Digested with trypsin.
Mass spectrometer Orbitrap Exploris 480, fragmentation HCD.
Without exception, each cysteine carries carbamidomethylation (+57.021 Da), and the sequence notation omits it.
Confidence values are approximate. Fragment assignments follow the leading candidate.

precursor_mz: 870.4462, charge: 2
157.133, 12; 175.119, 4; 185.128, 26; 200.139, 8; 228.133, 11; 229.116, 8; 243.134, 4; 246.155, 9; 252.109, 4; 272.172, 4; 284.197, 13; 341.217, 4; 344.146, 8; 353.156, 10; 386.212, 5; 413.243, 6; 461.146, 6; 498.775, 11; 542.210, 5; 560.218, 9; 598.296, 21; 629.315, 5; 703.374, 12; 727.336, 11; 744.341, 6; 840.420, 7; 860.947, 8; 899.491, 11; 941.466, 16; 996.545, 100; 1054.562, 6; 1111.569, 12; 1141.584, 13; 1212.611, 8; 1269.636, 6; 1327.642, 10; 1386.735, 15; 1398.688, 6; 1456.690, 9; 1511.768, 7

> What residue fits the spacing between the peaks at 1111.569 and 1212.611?
A residue mass of 101.048, that of threonine (T), matches the observed gap of 101.042.

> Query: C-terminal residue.
Arginine, symbol R.

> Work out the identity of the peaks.
mz,ion
175.119,y1
246.155,y2
703.374,y6
899.491,y8
996.545,y9
498.775,y9(2+)
1111.569,y10
1212.611,y11
1327.642,y12
1456.690,y13
185.128,b2
284.197,b3
413.243,b4
629.315,b6
744.341,b7
598.296,y11-17(2+)
157.133,a2
229.116,int VE
344.146,int VED

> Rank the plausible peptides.
AIVEDTDPPVTLQDAR
Conf.: 99%
Alternative assignments: -

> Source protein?
GFO/IDH/MocA oxidoreductase protein (pRL90296, Q1M8E6, Rhizobium johnstonii), residues 305 to 320 (not unique: other genes encoding it, 14).

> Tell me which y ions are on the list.
y1, y2, y6, y8, y9, y10, y11, y12 and y13.